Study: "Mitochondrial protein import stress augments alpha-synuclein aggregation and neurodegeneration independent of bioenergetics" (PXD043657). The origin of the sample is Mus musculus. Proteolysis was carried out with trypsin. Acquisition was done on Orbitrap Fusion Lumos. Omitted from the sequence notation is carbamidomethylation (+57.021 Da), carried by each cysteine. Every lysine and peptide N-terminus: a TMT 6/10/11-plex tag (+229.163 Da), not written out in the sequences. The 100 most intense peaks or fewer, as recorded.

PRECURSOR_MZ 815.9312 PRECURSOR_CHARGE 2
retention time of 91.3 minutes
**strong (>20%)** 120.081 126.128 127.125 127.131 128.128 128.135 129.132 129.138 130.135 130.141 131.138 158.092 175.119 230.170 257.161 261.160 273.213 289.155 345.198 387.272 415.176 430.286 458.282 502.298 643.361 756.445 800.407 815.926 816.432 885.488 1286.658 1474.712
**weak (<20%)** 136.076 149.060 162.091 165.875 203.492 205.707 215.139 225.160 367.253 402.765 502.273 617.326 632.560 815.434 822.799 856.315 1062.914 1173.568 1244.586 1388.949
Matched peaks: {"126.128": "tag reporter", "127.125": "tag reporter", "127.131": "tag reporter", "128.128": "tag reporter", "128.135": "tag reporter", "129.132": "tag reporter", "129.138": "tag reporter", "130.135": "tag reporter", "130.141": "tag reporter", "131.138": "tag reporter", "158.092": "y1-NH3", "175.119": "y1", "230.170": "tag ion", "257.161": "y2-NH3", "345.198": "b1", "387.272": "y3", "430.286": "a2", "458.282": "b2", "502.298": "y4", "617.326": "y5", "643.361": "b4", "756.445": "b5", "815.926": "precursor 2+", "816.432": "precursor 2+ isotope", "885.488": "b6", "1173.568": "y10", "1244.586": "b9", "1286.658": "y11"}
Rank 1: DLGQIEEN[Deamidated]DLVR
Confidence: 99%
PTMs: deamidation on N8; Molecular formula: C66[13C]4H116N17[15N]O26; Intensity explained: 72%; Bonds covered: 9 of 11; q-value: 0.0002; Protein's organism: Mus musculus; Neutral mass: 1629.848 Da; Residues whose order the peaks leave open: G3-Q4, L10-V11